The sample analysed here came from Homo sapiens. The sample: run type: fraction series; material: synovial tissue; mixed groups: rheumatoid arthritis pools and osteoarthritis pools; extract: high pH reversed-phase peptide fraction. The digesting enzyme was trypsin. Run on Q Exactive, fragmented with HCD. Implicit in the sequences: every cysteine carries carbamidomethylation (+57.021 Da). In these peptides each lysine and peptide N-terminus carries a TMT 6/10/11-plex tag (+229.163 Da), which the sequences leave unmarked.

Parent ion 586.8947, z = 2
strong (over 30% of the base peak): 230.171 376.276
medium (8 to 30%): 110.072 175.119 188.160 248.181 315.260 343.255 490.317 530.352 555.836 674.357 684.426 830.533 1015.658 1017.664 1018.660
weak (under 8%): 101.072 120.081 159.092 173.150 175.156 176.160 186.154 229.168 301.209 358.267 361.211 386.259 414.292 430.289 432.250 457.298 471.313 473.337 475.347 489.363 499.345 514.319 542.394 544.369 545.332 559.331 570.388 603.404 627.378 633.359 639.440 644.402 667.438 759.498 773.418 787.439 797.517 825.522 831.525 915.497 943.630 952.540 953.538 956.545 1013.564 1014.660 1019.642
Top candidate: IAGVNIK
Chance of being right: 0.99
Modifications: only the fixed ones
Molecular formula: C48[13C]8H99N11[15N]2O13
Backbone bonds with an ion: 6 of 6
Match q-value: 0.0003
Protein match: Complement factor H-related protein 5 (CFHR5, Q9BXR6)
Position in protein: 333-339
Taxon: Homo sapiens
Precursor neutral mass: 1171.775 Da
Stretches of unproven order: none
Assigned peaks: 376.276 [y(1)], 489.363 [y(2)], 603.404 [y(3)], 759.498 [y(5)], 830.533 [y(6)], 343.255 [b(1)], 414.292 [b(2)], 471.313 [b(3)], 570.388 [b(4)], 684.426 [b(5)], 797.517 [b(6)], 358.267 [y(1)-H2O], 315.260 [a(1)], 230.171 [tag ion]